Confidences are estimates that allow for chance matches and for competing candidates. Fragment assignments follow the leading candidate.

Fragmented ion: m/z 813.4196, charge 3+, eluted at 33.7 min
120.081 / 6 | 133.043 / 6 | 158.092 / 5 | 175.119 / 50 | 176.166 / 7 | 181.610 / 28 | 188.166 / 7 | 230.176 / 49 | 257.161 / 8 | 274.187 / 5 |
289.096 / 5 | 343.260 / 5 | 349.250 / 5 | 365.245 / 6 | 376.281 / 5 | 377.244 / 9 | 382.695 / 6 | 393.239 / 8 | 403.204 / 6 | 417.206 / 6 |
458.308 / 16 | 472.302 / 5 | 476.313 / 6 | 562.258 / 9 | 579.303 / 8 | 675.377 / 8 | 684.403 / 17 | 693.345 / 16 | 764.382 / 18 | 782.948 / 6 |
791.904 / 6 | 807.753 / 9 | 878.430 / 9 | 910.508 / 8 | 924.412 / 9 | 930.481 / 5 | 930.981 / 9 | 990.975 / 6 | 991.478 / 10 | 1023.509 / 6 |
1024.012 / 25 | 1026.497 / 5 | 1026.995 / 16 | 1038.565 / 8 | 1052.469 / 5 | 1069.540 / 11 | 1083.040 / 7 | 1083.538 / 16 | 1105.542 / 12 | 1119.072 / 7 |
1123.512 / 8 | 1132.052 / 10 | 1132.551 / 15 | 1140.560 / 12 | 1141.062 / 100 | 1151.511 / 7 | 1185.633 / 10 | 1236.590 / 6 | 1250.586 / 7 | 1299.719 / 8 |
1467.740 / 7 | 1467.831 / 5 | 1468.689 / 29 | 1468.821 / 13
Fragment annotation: 175.12 y(1), 274.19 y(2), 458.31 y(4), 684.40 y(6), 930.48 y(16)++, 1023.51 y(18)++, 393.24 b(1), 579.30 b(3), 693.35 b(4), 764.38 b(5), 924.41 b(6), 1052.47 b(7), 1123.51 b(8), 1236.59 b(9), 990.98 b(15)++, 1026.50 b(16)++, 1083.04 b(17)++, 1132.55 b(18)++, 158.09 y(1)-NH3, 257.16 y(2)-NH3, 910.51 y(8)-NH3, 1038.57 y(9)-NH3, 1185.63 y(10)-NH3, 365.25 a(1), 807.75 parent-NH3+++, 120.08 Imm-F, 133.04 Imm-C(cam), 930.98 y(16)++ isotope, 991.48 b(15)++ isotope, 1083.54 b(17)++ isotope
Suggested sequence: [TMT6plex]-YGENAC[Carbamidomethyl]QALFQSRPEAIVR (confident, 99%)
Modifications: a TMT 6/10/11-plex tag on the N-terminus and carbamidomethylation on C6 | Elemental formula: C103[13C]4H169N30[15N]O32S | Theoretical neutral mass: 2437.2375 Da | Precursor error: -0.2 ppm | Matched intensity: 41% | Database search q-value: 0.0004 | Source protein: Uncharacterized tRNA/rRNA methyltransferase YfiF (yfiF, P0AGJ6) | Species: Escherichia coli | Neutral mass: 2437.237 Da | Termini: one end was not made by the enzyme

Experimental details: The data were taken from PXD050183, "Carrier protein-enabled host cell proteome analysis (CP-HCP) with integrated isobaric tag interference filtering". Organism: Escherichia coli. Conditions of this sample: strain: DH5-alpha; material: cell lysate digest; medium: LB broth. The digesting enzyme was trypsin. Fragmentation: HCD; instrument: Orbitrap Fusion.